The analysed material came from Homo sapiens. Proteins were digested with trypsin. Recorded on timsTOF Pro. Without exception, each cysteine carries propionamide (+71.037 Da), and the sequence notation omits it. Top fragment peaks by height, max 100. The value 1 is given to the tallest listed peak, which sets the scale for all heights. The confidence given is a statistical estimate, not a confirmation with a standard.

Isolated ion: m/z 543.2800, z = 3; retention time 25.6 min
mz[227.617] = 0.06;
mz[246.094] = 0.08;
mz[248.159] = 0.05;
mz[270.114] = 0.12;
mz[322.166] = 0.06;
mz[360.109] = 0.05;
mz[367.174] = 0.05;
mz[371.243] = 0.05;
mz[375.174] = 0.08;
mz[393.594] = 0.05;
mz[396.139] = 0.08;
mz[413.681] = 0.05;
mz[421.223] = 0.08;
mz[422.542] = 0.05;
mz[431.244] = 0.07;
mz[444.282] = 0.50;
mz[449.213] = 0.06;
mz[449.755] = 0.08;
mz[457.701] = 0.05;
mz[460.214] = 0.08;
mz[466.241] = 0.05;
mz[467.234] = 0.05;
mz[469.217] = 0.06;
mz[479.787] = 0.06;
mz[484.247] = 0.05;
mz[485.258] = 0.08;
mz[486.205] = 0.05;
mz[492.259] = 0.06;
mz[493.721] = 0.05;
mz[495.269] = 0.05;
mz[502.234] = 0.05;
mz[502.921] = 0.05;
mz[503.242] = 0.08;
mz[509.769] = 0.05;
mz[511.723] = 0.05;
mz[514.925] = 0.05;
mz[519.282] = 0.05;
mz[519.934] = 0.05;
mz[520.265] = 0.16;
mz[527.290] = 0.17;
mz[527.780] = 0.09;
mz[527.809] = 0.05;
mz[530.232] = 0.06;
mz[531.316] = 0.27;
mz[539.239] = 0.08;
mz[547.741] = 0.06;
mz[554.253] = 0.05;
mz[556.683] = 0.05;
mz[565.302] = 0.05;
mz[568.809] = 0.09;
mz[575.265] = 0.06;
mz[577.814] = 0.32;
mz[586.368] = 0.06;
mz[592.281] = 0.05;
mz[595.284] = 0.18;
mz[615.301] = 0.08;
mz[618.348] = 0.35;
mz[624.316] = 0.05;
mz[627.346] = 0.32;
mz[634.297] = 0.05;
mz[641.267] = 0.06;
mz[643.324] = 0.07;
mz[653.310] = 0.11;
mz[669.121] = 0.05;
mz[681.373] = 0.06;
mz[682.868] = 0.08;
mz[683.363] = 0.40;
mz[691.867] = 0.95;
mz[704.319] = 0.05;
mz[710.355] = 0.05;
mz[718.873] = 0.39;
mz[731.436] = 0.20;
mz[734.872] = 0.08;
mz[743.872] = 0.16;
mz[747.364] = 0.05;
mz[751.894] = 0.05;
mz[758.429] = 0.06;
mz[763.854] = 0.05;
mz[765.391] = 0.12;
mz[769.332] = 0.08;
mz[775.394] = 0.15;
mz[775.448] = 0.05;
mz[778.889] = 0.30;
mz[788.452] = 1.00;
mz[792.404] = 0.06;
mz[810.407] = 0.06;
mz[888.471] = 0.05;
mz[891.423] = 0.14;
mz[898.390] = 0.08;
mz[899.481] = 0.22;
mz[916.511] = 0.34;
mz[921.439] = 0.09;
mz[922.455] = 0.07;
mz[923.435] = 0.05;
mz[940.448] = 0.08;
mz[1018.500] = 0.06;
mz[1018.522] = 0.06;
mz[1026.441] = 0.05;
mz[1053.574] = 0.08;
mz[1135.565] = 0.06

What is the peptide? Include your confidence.
ACEVTHQGLSSPVTK (near certain, 99%)

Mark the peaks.
248.159 y2, 444.282 y4, 531.316 y5, 618.348 y6, 731.436 y7, 788.452 y8, 916.511 y9, 1053.574 y10, 527.290 y10++, 577.814 y11++, 627.346 y12++, 691.867 y13++, 778.889 y14++, 246.094 b2, 899.481 y9-NH3, 449.755 y9-H2O++, 568.809 y11-H2O++, 682.868 y13-H2O++, 683.363 y13-NH3++, 367.174 internal THQ, 466.241 internal VTHQ

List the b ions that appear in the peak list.
b2.

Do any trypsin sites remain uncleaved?
Zero missed sites.

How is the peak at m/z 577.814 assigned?
The ion y11++ gives the peak at m/z 577.814; it corresponds to the last 11 residues (THQGLSSPVTK), charge 2+.

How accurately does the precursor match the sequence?
Theoretical m/z 543.2751; mass error +9.0 ppm.